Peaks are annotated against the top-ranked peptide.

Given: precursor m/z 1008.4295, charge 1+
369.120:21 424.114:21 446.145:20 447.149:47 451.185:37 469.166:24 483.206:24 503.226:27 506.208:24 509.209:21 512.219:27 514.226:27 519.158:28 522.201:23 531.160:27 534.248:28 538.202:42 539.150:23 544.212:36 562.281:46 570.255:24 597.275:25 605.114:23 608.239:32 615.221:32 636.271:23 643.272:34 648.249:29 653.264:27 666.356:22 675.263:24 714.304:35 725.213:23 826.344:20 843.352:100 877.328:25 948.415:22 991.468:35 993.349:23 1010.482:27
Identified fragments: 562.28 y5, 447.15 b4, 544.21 b5, 643.27 b6, 714.30 b7, 843.35 b8
Hits:
1. AEMDPVAEF | very strong, 99%
Modified residues: none | Molecular formula: C44H65N9O16S | Intensity explained: 25% | Backbone bonds with an ion: 5 of 8 | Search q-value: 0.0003 | Protein match: Phosphopantothenate--cysteine ligase (PPCS, Q9HAB8) | Location: 2-10 | Organism: Homo sapiens | Residues whose order the peaks leave open: A1-D4

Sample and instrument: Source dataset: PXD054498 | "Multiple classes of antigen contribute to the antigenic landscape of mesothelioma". The sample under study is from Homo sapiens. The sample: material: pleural effusion cells; clinical group: epithelioid malignant pleural mesothelioma; extract: HLA class I peptides (W6/32 immunoprecipitation). Keep in mind that nobody digested this sample with a protease before measuring it. Which instrument? Bruker Daltonics timsTOF series.